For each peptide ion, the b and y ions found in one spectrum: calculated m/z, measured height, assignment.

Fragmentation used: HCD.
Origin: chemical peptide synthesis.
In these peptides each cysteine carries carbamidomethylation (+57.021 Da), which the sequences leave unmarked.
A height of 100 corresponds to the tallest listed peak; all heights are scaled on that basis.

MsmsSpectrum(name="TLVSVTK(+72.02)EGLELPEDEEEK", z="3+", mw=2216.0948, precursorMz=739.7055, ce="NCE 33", ms2=[(147.113,4.1,"y1"),(215.139,10.1,"b2"),(276.155,4.2,"y2"),(314.207,2.2,"b3"),(401.239,2.0,"b4"),(405.198,3.9,"y3"),(438.185,31.5,"y7²⁺"),(494.727,3.9,"y8²⁺"),(534.241,6.1,"y4"),(649.268,10.5,"y5"),(778.310,7.3,"y6"),(875.363,100.0,"y7"),(987.536,2.6,"b9"),(988.447,17.9,"y8"),(1117.490,13.3,"y9"),(1230.574,3.5,"y10"),(1287.595,10.0,"y11"),(1416.638,3.1,"y12"),(1616.754,1.0,"y13")])

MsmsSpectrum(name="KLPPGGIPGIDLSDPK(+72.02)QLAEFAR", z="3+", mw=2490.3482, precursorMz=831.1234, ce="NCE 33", ms2=[(175.119,33.5,"y1"),(242.186,7.7,"b2"),(246.156,10.0,"y2"),(393.224,21.4,"y3"),(517.785,7.6,"y8²⁺"),(522.267,20.8,"y4"),(566.311,66.5,"y9²⁺"),(593.304,30.8,"y5"),(663.419,37.0,"b7"),(706.388,47.9,"y6"),(817.493,6.9,"b9"),(834.447,49.2,"y7"),(914.976,7.1,"y16²⁺"),(930.577,10.3,"b10"),(1034.563,19.2,"y8"),(1045.604,26.1,"b11"),(1131.616,100.0,"y9"),(1158.688,6.9,"b12"),(1245.720,7.9,"b13"),(1246.643,17.0,"y10"),(1333.675,15.8,"y11"),(1360.747,25.9,"b14")])

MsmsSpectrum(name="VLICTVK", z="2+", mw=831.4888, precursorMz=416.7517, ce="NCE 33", ms2=[(147.113,54.0,"y1"),(213.160,23.4,"b2"),(246.181,18.3,"y2"),(347.229,29.1,"y3"),(507.260,49.7,"y4"),(620.344,100.0,"y5"),(733.428,40.8,"y6")])